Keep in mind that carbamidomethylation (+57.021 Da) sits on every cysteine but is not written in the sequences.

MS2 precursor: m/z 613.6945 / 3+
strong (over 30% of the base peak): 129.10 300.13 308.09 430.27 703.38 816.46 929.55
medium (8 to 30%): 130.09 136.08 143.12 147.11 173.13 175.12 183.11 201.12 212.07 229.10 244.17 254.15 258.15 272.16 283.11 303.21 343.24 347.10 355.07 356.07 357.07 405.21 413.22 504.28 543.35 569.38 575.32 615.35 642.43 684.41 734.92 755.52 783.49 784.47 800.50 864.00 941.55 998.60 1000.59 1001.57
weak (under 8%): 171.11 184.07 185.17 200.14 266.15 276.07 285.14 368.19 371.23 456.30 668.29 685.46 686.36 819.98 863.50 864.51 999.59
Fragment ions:
147.11  y1
430.27  y4
543.35  y5
642.43  y6
755.52  y7
998.60  y9
734.92  y13^2
784.47  y14^2
819.98  y15^2
863.50  y16^2
201.12  b2
272.16  b3
371.23  b4
129.10  y1-H2O
130.09  y1-NH3
183.11  b2-H2O
254.15  b3-H2O
173.13  a2
244.17  a3
343.24  a4
258.15  int(SAV)
864.00  y16^2 isotope
Ranking:
  ISAVIDNKNELVLPSVK 0.99
Modifications: none
Formula: C82H143N21O26
Calculated mass: 1838.0513 Da
Precursor error: +5.6 ppm
Cleavages seen: 10 of 16
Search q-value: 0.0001
Neutral mass: 1838.062 Da
Order taken from the database: I5-K8, N9-E10, P14-V16

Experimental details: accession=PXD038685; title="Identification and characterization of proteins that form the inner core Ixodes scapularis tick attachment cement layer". The study covers Ixodes scapularis and Oryctolagus cuniculus. The study identifies proteins forming the inner core layer of Ixodes scapularis attachment cement, aiming to find targets whose disruption would prevent tick feeding. Cement was isolated by laser-capture microdissection from cryosections of rabbit skin biopsies at sites where adult female ticks had been attached for 6 h or 24 h, and proteins were identified by LC-MS/MS, with unfed tick mouthparts used for comparison. Sample conditions: extract: urea protein extract, trypsin digest. The protein sample was treated with trypsin for digestion. Spectra from Q Exactive HF.